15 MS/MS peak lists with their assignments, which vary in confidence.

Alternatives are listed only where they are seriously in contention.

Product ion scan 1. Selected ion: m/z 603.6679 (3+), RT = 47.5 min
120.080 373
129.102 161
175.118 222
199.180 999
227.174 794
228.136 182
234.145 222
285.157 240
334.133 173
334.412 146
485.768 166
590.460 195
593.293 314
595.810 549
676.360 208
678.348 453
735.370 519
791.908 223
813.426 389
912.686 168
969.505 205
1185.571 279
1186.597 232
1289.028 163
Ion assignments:
* 199.180 = a2
* 227.174 = b2
* 735.370 = y14^2
* 678.348 = y13^2
* 813.426 = y7
* 593.293 = y11^2
* 1185.571 = y11
* 791.908 = y15^2
* 175.118 = y1
* 676.360 = y6
* 969.505 = y9
Candidates:
* LLLNGITN(+0.98)GVHSVDSLR (prob. 0.95)
Molecular formula: C78H133N23O26
Theoretical neutral mass: 1807.9792 Da
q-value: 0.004
Taxon: Caenorhabditis elegans

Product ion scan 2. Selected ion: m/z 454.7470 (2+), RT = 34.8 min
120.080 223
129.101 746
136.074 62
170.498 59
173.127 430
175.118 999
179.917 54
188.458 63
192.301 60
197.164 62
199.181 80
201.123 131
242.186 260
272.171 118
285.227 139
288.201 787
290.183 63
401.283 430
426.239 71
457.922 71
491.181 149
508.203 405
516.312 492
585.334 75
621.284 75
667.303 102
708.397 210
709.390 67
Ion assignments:
* 175.118 = y1
* 288.201 = y2
* 516.312 = y4
* 401.283 = y3
* 508.203 = b4
* 242.186 = b2
* 491.181 = b4-NH3
* 667.303 = y5
* 621.284 = b5
Candidates:
* KLC(+47.98)DLLR (prob. 0.90)
Molecular formula: C37H69N11O13S
Theoretical neutral mass: 907.4797 Da
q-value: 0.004
Taxon: Caenorhabditis elegans

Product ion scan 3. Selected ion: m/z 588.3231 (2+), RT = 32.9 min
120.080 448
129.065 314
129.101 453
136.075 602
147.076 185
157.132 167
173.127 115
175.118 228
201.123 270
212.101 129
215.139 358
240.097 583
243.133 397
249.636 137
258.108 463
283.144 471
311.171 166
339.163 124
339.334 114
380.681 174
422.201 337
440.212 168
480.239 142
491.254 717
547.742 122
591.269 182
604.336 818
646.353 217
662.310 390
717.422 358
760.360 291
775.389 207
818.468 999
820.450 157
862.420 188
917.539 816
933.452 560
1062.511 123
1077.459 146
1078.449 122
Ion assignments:
* 818.468 = y8
* 604.336 = y6
* 917.539 = y9
* 491.254 = y5
* 240.097 = b2-H2O
* 258.108 = b2
* 215.139 = internal-TL
* 717.422 = y7
* 201.123 = internal-VT
* 175.118 = y1
* 440.212 = b4-H2O
* 339.163 = b3-H2O
* 173.127 = internal-VT-CO
Candidates:
* EQVTLLGTTGR at M+1 (prob. 0.90)
Molecular formula: C49H87N15O18
Theoretical neutral mass: 1173.6354 Da
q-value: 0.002
Taxon: Caenorhabditis elegans

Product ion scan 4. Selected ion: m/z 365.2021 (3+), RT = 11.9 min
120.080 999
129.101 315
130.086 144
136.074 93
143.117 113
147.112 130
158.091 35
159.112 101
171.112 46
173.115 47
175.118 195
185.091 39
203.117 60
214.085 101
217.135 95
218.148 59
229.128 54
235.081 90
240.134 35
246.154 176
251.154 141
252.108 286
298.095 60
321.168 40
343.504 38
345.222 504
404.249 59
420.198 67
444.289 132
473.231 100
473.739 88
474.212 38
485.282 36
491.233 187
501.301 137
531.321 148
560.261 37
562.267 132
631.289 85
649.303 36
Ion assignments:
* 345.222 = y3
* 252.108 = b2
* 175.118 = y1
* 491.233 = b5
* 246.154 = y2
* 531.321 = y5
* 562.267 = b6
* 444.289 = y4
* 143.117 = internal-VA-CO
* 235.081 = b2-NH3
* 631.289 = b7-H2O
* 420.198 = b4
* 229.128 = y2-NH3
* 173.115 = y3^2
* 171.112 = internal-VA
* 321.168 = a3
* 474.212 = b5-NH3
* 649.303 = b7
* 240.134 = internal-PAA
* 158.091 = y1-NH3
Candidates:
* NHPAAASVVAR at M+1 (prob. 0.99)
Molecular formula: C46H77N17O14
Theoretical neutral mass: 1091.5836 Da
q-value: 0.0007
Taxon: Caenorhabditis elegans

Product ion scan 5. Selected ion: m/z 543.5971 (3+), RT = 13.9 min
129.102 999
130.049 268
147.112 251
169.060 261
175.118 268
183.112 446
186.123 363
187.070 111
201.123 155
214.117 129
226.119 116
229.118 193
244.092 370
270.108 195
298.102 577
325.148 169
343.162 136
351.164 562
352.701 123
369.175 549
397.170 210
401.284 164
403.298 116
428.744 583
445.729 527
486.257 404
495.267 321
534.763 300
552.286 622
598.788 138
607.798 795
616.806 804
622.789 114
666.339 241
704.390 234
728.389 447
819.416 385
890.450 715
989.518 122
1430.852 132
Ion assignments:
* 129.102 = y1-H2O
* 616.806 = y11^2
* 607.798 = y11-H2O^2
* 890.450 = y8
* 552.286 = y10^2
* 298.102 = b3
* 369.175 = a4
* 445.729 = y8^2
* 486.257 = y9-H2O^2
* 819.416 = y7
* 244.092 = internal-EN
* 186.123 = internal-NV-CO
* 495.267 = y9^2
* 169.060 = b2
* 147.112 = y1
* 666.339 = y12^2
* 704.390 = y6
* 397.170 = b4
* 270.108 = a3
* 229.118 = internal-EV
* 325.148 = internal-VEN-H2O
* 201.123 = internal-EV-CO
* 343.162 = internal-VEN
* 214.117 = internal-NV
* 352.701 = y6^2
* 989.518 = y9
* 403.298 = y3
* 187.070 = internal-GE
Candidates:
* (-18.01)-EGEVENVADDADKKK (prob. 0.70)

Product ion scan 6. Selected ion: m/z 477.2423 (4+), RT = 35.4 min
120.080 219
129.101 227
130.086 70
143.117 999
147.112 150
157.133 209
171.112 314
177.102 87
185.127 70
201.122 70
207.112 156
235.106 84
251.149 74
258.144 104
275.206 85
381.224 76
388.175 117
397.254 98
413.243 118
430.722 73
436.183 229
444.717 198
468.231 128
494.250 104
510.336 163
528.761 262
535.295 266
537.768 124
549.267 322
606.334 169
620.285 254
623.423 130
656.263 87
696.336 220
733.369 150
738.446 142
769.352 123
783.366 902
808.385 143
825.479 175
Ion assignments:
* 528.761 = b11-H2O^2
* 620.285 = y5
* 129.101 = y1-H2O
* 444.717 = b9^2
* 733.369 = y6
* 147.112 = y1
* 537.768 = b11^2
* 388.175 = b8^2
* 258.144 = b3
* 494.250 = b10^2
* 275.206 = y2
* 130.086 = y1-NH3
Candidates:
* SGLGHAHDLVSVIDDDKK (prob. 0.90)
Molecular formula: C81H132N24O29
Theoretical neutral mass: 1904.9592 Da
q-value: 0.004
Taxon: Caenorhabditis elegans

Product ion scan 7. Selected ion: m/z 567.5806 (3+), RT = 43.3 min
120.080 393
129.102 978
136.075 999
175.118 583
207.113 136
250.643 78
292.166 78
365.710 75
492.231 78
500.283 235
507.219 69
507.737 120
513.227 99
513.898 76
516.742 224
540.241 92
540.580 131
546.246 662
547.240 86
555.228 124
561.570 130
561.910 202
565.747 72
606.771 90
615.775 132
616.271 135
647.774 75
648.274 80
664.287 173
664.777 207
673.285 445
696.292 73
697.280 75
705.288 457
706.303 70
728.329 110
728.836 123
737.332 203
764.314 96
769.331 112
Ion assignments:
* 136.075 = Y immonium
* 546.246 = p-CH4SO^3
* 175.118 = y1
* 705.288 = y11^2
* 673.285 = y11-CH4SO^2
* 120.080 = F immonium
* 500.283 = y4
* 737.332 = y12-CH4SO^2
* 561.910 = p-NH3^3
* 616.271 = y10-CH4SO^2+i
* 615.775 = y10-CH4SO^2
* 561.570 = p-H2O^3
* 769.331 = y12^2
* 513.227 = y12^3
* 648.274 = y10^2+i
* 292.166 = b2
* 250.643 = y4^2
* 647.774 = y10^2
* 696.292 = y11-H2O^2
* 565.747 = y9-NH3^2
* 706.303 = b11^2
Candidates:
* YKDM(+15.99)DYAFLPIDR, carrying a calcium ion in place of two protons (+37.947 Da) at an undetermined site (prob. 0.90)
Taxon: Caenorhabditis elegans

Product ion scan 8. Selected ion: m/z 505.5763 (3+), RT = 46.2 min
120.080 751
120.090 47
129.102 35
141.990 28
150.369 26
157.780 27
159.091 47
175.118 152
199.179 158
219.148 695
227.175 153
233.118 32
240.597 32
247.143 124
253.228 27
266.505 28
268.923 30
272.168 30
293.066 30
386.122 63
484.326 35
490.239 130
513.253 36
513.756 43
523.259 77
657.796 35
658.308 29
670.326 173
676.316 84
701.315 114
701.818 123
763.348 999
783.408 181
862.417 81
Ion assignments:
* 120.080 = F immonium
* 175.118 = y1
* 701.818 = y12^2+i
* 701.315 = y12^2
* 513.756 = y8^2+i
* 513.253 = y8^2
* 657.796 = y11^2
* 484.326 = y4
* 272.168 = y2
Candidates:
* ISSSDNEIFLVPR with a calcium ion in place of two protons (+37.947 Da) (unlocalised) (prob. 0.60)

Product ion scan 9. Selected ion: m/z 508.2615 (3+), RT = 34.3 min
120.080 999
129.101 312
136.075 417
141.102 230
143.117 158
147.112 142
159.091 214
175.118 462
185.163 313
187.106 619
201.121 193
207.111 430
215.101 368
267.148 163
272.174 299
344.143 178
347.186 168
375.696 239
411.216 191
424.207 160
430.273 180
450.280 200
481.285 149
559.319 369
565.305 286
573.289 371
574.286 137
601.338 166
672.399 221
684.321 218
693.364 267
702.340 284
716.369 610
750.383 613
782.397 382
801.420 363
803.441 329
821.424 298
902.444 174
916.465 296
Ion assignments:
* 120.080 = F immonium
* 750.383 = y7
* 175.118 = y1
* 821.424 = y8
* 565.305 = y4
* 702.340 = b7
* 693.364 = y6
* 375.696 = y7^2
* 450.280 = y3
* 411.216 = y8^2
* 347.186 = y6^2
Candidates:
* ALT(-18.01)SAFEAGGADFKR (prob. 0.15)
* ALTS(-18.01)AFEAGGADFKR (prob. 0.10)
* ALTSAFE(-18.01)AGGADFKR (prob. 0.10)

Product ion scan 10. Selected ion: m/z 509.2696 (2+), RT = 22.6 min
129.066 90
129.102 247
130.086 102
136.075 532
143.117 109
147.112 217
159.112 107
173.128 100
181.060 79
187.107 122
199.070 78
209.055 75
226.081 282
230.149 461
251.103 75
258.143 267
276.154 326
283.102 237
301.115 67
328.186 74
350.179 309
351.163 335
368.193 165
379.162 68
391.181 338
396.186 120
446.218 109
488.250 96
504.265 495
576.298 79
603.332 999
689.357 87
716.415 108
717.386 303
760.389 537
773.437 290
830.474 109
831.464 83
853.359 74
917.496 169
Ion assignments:
* 603.332 = y5
* 504.265 = y4
* 391.181 = y3
* 276.154 = y2
* 773.437 = y7
* 226.081 = b2-H2O
* 258.143 = y2-H2O
* 129.102 = y1-H2O
* 283.102 = b3-H2O
* 147.112 = y1
* 396.186 = b4-H2O
* 716.415 = y6
* 130.086 = y1-NH3
* 328.186 = internal-VID
* 301.115 = b3
Candidates:
* ENGIVIDEK at M+1 (prob. 0.99)
Molecular formula: C43H73N11O17
Theoretical neutral mass: 1015.5186 Da
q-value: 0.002
Taxon: Caenorhabditis elegans

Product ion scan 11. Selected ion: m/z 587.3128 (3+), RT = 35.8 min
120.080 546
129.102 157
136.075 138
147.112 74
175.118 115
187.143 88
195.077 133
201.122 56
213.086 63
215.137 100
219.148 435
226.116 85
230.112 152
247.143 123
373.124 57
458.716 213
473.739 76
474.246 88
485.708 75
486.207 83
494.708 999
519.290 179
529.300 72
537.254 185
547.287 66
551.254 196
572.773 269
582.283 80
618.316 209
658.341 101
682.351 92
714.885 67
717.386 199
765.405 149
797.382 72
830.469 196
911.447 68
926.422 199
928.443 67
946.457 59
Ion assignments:
* 618.316 = y5
* 717.386 = y6
* 830.469 = y7
* 230.112 = b2
* 765.405 = y13^2
* 175.118 = y1
* 658.341 = y11^2
* 529.300 = y9^2
* 911.447 = b8-H2O
* 714.885 = y12^2
* 547.287 = y4
* 213.086 = b2-NH3
Candidates:
* TQTLEENLLVADKER at M+1 (prob. 0.99)
Molecular formula: C74H127N21O28
Theoretical neutral mass: 1757.9159 Da
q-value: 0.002
Taxon: Caenorhabditis elegans

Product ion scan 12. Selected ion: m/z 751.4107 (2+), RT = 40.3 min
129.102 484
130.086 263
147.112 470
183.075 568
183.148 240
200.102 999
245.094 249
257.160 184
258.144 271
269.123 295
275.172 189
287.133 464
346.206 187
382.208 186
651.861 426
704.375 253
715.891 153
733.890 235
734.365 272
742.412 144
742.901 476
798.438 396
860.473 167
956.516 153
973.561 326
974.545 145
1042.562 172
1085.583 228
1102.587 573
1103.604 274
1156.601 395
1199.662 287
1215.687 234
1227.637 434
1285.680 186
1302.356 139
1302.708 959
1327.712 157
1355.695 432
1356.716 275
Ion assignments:
* 200.102 = b2
* 1302.708 = y11
* 1102.587 = y9
* 183.075 = b2-NH3
* 129.102 = y1-H2O
* 742.901 = p-NH3^2
* 147.112 = y1
* 287.133 = b3
* 1227.637 = b11
* 1355.695 = b12
* 651.861 = y11^2
* 798.438 = b7
* 1156.601 = b10
* 973.561 = y8
* 269.123 = b3-H2O
* 258.144 = y2-NH3
* 130.086 = y1-NH3
* 704.375 = y6
* 1215.687 = y10
* 1085.583 = y9-NH3
* 275.172 = y2
* 346.206 = y3
* 382.208 = b4-H2O
* 1285.680 = y11-NH3
* 257.160 = y2-H2O
* 1042.562 = b9
* 860.473 = y7
* 1327.712 = a12
* 956.516 = y8-NH3
* 715.891 = y12^2
* 742.412 = p-H2O^2
Candidates:
* AQSIELRPFNAQK (prob. 0.99)
Molecular formula: C66H108N20O20
Theoretical neutral mass: 1500.8049 Da
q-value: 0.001
Taxon: Caenorhabditis elegans

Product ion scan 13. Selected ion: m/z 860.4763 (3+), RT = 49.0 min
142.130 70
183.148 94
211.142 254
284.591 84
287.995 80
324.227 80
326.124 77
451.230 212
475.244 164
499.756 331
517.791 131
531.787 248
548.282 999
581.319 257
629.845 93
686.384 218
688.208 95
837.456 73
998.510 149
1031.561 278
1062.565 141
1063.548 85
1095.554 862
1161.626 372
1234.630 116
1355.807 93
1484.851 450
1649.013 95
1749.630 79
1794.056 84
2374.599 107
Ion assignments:
* 548.282 = y11^2
* 1095.554 = y11
* 1484.851 = b16
* 1161.626 = b13
* 499.756 = y10^2
* 581.319 = b13^2
* 211.142 = internal-PL
* 531.787 = b12^2
* 686.384 = b15^2
* 451.230 = y9^2
* 475.244 = b11^2
* 998.510 = y10
* 1062.565 = b12
* 183.148 = internal-PL-CO
* 629.845 = b14^2
* 324.227 = internal-PLL
Candidates:
* PRPAPGASTGGLVPLLPPPP(+15.99)GAGSMIR (prob. 0.45)
* PRPAPGASTGGLVPLLPPPPGAGSM(+15.99)IR (prob. 0.40)
Taxon: Caenorhabditis elegans

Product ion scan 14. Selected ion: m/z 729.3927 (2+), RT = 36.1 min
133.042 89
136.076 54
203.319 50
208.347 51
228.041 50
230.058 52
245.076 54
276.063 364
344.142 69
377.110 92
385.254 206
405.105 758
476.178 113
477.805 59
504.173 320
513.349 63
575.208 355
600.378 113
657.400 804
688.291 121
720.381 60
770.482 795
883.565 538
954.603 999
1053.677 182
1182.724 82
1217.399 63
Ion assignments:
* 954.603 = y9
* 657.400 = y6
* 770.482 = y7
* 405.105 = b3
* 883.565 = y8
* 276.063 = b2
* 575.208 = b5
* 504.173 = b4
* 385.254 = y3
* 1053.677 = y10
* 688.291 = b6
* 600.378 = y5
* 476.178 = a4
* 377.110 = a3
* 133.042 = a1
* 1182.724 = y11
* 344.142 = internal-DEV
* 513.349 = y4
* 720.381 = p-H2O^2
* 477.805 = y9^2
* 245.076 = internal-DE
Candidates:
* C(+57.02)DEVAIIGSKPLR (prob. 0.99)
Molecular formula: C62H108N18O20S
Theoretical neutral mass: 1456.7708 Da
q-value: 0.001
Taxon: Caenorhabditis elegans

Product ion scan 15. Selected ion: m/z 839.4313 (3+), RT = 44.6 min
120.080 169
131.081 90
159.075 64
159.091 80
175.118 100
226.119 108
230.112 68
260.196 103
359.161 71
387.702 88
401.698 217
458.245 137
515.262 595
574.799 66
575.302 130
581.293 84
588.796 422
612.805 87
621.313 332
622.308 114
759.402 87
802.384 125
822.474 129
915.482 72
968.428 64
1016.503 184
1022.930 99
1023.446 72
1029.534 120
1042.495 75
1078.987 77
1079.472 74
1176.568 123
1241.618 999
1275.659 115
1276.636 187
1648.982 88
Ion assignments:
* 1241.618 = y10
* 515.262 = b10^2
* 588.796 = b11^2
* 621.313 = y10^2
* 401.698 = b8^2
* 1016.503 = y8
* 120.080 = F immonium
* 458.245 = b9^2
* 802.384 = b8
* 1176.568 = b11
* 1029.534 = b10
* 1275.659 = b12
* 226.119 = internal-PQ
* 175.118 = y1
* 612.805 = y10-NH3^2
* 759.402 = y6
* 159.091 = W immonium
* 915.482 = b9
Candidates:
* AHAAHNTVINFVPQQEAWVVER (prob. 0.90)
Molecular formula: C113H170N34O32
Theoretical neutral mass: 2515.2720 Da
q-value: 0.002
Taxon: Caenorhabditis elegans

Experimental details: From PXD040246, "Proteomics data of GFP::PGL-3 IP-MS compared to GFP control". Sample species: Caenorhabditis elegans. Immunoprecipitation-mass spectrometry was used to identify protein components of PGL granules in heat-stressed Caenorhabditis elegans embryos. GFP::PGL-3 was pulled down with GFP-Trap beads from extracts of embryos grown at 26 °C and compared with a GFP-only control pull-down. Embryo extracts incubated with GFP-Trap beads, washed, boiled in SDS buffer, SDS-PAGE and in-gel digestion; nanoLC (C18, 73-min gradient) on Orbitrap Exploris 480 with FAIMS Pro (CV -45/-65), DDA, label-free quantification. Sample details: material: embryos; treatment: heat stress (26 °C); extract: GFP-Trap immunoprecipitation. Peptides were produced with trypsin as the protease. Note that the data were acquired on Orbitrap Exploris 480 with HCD fragmentation.